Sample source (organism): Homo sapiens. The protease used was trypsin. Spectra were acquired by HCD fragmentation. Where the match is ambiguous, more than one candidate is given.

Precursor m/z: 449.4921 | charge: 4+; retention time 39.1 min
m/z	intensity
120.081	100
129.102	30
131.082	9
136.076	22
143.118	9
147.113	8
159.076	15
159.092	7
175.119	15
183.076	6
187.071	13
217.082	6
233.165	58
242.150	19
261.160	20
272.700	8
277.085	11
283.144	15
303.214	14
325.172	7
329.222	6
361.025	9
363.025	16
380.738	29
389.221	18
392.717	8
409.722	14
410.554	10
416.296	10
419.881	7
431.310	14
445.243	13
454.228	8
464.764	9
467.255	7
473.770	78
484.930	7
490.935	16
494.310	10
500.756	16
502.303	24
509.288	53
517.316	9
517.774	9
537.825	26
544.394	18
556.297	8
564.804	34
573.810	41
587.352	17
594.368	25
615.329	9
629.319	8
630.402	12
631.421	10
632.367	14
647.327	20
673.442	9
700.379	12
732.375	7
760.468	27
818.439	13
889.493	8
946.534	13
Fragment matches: 147.11 is y1, 303.21 is y2, 431.31 is y3, 544.39 is y4, 272.70 is y4^2, 673.44 is y5, 760.47 is y6, 380.74 is y6^2, 946.53 is y8, 473.77 is y8^2, 509.29 is y9^2, 573.81 is y10^2, 647.33 is y11^2, 732.38 is y13^2, 261.16 is b2, 389.22 is b4, 502.30 is b5, 129.10 is y1-18, 464.76 is y8-18^2, 564.80 is y10-18^2, 615.33 is y11-64^2, 700.38 is y13-64^2, 233.17 is a2, 159.08 is int(GE-28), 187.07 is int(GE), 217.08 is int(ES), 242.15 is int(LAG), 277.09 is int(M[Oxidation]E), 120.08 is imm. F
Call: FLAGLM[Oxidation]EAGESELKRK (99%)